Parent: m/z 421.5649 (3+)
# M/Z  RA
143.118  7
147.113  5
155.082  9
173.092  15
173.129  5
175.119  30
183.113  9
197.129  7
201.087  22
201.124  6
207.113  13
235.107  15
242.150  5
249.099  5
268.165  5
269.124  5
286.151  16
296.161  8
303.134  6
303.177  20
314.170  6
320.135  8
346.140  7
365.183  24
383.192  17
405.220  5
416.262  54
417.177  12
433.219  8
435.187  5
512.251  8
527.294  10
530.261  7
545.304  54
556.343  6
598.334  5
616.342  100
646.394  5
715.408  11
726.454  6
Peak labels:
y1 +R 175.12
y2 +Q 303.18
y3 +L 416.26
y4 +E 545.30
y5 +A 616.34
y6 +V 715.41
b2 +EA 201.09
b3 +L 314.17
y2-NH3 286.15
y4-H2O 527.29
y5-H2O 598.33
b3-H2O 296.16
b4-H2O 383.19
b5-H2O 530.26
a2 173.09
int. LS-CO 173.13
int. LS-H2O 183.11
int. LS 201.12
int. SF-CO 207.11
int. SF 235.11
int. LQ 242.15
Sequence: EALSFVAELQR
Reliability: firm
Mods: none
Molecular formula: C56H91N15O18
Bonds covered: 8 of 10
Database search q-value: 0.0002
Protein: Malate synthase (MLS, Q9LZC3)
Position in protein: 38-48
Species: Arabidopsis thaliana
Observed mass: 1261.673 Da
Residues whose order the peaks leave open: E1-A2, S4-F5

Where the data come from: Organism: Arabidopsis thaliana. Conditions of this sample: strain: Columbia-0; material: germinating seeds; genotype: wild type; extract: total protein, chloroform/methanol precipitation, tryptic digest. Digestion of the proteins employed trypsin. The fragmentation method was HCD, and the measurements were made on Q Exactive HF.